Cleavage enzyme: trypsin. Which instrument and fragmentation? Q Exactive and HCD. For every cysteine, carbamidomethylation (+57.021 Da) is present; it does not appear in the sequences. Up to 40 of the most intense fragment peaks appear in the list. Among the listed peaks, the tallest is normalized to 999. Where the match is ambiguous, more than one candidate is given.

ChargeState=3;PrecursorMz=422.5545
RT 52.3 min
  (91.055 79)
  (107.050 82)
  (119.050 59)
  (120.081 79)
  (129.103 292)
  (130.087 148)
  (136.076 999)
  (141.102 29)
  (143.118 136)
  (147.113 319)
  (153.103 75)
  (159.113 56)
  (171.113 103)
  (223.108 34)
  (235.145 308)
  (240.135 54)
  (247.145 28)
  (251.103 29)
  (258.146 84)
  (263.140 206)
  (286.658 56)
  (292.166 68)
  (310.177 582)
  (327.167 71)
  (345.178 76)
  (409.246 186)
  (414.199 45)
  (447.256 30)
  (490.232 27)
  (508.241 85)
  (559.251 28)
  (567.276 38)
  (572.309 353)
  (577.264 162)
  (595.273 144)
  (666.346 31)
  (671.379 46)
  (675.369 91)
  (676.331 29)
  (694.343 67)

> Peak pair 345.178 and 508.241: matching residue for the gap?
Observed 163.063, residue mass 163.063, matched to tyrosine (Y).

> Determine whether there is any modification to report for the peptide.
None.

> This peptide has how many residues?
The peptide has 10 residues.

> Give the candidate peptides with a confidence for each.
1. KESYSVYVYK: 0.99

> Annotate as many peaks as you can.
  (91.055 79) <unassigned>
  (107.050 82) <unassigned>
  (119.050 59) <unassigned>
  (120.081 79) <unassigned>
  (129.103 292) <y1-H2O>
  (130.087 148) <y1-NH3>
  (136.076 999) <imm(Y)>
  (141.102 29) <unassigned>
  (143.118 136) <unassigned>
  (147.113 319) <y1>
  (153.103 75) <unassigned>
  (159.113 56) <unassigned>
  (171.113 103) <unassigned>
  (223.108 34) <internal-SY-CO>
  (235.145 308) <internal-VY-CO>
  (240.135 54) <b2-H2O>
  (247.145 28) <unassigned>
  (251.103 29) <internal-SY>
  (258.146 84) <b2>
  (263.140 206) <internal-VY>
  (286.658 56) <y4++>
  (292.166 68) <y2-H2O>
  (310.177 582) <y2>
  (327.167 71) <b3-H2O>
  (345.178 76) <b3>
  (409.246 186) <y3>
  (414.199 45) <unassigned>
  (447.256 30) <unassigned>
  (490.232 27) <b4-H2O>
  (508.241 85) <b4>
  (559.251 28) <unassigned>
  (567.276 38) <a5>
  (572.309 353) <y4>
  (577.264 162) <b5-H2O>
  (595.273 144) <b5>
  (666.346 31) <a6>
  (671.379 46) <y5>
  (675.369 91) <unassigned>
  (676.331 29) <b6-H2O>
  (694.343 67) <b6>

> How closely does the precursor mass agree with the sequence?
That is an error of +6.1 ppm, since the calculated m/z is 422.5519.

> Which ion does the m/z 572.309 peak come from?
The m/z 572.309 peak is y4, meaning the last 4 residues (YVYK), charge 1+.

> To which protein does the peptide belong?
Histone H2B type 1-C/E/G (H2bc4, Q6ZWY9), residues 35 to 44 (other genes whose proteins hold it: 12).

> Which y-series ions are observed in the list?
y1, y2, y3, y4 and y5.